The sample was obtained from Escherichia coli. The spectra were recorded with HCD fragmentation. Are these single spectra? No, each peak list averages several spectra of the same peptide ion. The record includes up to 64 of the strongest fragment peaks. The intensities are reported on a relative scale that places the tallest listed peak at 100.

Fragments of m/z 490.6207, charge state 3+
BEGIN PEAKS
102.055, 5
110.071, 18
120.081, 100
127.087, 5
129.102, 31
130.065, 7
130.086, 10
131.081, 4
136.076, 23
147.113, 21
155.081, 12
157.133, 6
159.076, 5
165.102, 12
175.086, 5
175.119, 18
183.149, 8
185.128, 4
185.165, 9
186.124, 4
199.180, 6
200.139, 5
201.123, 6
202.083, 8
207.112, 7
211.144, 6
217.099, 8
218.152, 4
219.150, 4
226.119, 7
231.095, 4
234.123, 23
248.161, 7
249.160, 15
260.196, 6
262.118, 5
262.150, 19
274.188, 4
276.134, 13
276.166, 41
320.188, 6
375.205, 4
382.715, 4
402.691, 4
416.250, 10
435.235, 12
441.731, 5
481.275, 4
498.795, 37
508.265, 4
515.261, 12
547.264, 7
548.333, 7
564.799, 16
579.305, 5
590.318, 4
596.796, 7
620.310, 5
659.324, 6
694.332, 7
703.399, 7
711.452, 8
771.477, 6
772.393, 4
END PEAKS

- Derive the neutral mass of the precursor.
  First m/z − 1.00728, then × 3: 1468.840 Da.

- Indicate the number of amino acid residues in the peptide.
  14 residues.

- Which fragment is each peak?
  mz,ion
147.113,y1 +K
248.161,y2 +T
416.250,y4 +PA
771.477,y8
498.795,y10^2+ +PQ
548.333,y11^2+ +V
262.118,b2 +NF
375.205,b3 +L
129.102,y1-18
130.086,y1-17
249.160,y5-18^2+
234.123,a2
120.081,imm F

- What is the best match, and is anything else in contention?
  NFLVPQGKAVPATK [0.99]

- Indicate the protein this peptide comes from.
  Large ribosomal subunit protein bL9 (rplI, P0A7R1), residues 28 to 41.

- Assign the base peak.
  m/z 120.081 is imm F: the immonium ion of phenylalanine.

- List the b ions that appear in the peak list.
  b2 and b3.